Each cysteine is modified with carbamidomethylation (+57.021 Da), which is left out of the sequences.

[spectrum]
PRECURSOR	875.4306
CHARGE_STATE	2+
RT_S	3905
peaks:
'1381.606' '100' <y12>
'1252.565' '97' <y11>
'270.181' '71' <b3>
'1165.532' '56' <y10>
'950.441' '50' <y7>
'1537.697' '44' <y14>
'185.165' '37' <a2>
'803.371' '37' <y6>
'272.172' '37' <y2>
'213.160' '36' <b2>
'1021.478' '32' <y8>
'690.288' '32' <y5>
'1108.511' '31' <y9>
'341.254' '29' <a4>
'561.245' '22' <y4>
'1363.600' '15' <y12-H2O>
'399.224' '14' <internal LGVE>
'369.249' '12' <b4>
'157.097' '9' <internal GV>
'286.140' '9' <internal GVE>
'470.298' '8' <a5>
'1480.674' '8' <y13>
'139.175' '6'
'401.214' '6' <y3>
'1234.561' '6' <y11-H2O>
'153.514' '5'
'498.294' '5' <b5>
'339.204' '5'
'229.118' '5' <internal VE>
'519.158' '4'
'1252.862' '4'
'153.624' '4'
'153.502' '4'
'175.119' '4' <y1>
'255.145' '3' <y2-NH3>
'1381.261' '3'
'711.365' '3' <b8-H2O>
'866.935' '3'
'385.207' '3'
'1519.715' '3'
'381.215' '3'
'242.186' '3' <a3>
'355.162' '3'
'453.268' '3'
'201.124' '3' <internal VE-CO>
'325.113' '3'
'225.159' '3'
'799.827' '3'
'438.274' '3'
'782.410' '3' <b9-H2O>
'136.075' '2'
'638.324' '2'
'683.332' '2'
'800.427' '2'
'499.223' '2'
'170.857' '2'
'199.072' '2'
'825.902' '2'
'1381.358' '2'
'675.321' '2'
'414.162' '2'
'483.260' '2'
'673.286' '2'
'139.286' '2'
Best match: VLGVESGSAFLECEPR [very high, 99%]
Calculated monoisotopic mass: 1748.8403 Da | Matched intensity: 90% | Organism: Mus musculus

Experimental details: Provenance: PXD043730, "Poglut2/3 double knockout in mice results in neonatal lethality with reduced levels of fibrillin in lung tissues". The material is from Mus musculus. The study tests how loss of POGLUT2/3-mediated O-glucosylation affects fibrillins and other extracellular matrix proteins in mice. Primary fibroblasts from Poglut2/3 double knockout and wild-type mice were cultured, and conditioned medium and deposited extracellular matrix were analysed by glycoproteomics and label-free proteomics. Enzyme: trypsin. The fragmentation method was HCD, and the measurements were made on Q Exactive.